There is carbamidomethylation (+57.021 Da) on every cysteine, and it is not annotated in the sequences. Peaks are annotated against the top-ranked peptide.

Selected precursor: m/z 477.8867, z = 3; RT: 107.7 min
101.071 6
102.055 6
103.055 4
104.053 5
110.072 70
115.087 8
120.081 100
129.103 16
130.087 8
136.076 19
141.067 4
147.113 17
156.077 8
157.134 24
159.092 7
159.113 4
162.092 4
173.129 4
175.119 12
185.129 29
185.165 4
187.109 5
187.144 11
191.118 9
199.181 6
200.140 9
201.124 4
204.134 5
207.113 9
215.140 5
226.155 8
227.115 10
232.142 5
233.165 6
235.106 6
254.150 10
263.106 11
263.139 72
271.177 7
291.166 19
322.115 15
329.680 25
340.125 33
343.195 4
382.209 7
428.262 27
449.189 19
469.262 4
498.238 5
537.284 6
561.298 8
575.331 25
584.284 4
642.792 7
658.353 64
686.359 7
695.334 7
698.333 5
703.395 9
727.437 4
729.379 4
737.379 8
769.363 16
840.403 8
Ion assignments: 227.115 y2 | 729.379 y6 | 498.238 y8^2 | 642.792 y11^2 | 235.106 b2 | 840.403 y7-H2O | 207.113 a2 | 101.071 immonium Q | 102.055 immonium E | 104.053 immonium M | 110.072 immonium H | 120.081 immonium F
Leading candidate: FSAMHEFQNLHA
Match probability: 45%
Alternative assignments: -
Observed mass: 1430.638 Da

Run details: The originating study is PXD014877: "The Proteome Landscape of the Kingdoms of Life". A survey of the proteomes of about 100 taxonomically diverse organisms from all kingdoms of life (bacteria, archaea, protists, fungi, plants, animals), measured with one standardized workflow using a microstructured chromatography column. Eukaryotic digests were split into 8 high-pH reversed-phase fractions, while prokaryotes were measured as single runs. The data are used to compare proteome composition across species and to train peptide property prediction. The sample: organism: Gallus gallus; fraction: high-pH fraction 7. Proteolysis: trypsin. Spectra were recorded on Q Exactive using HCD fragmentation.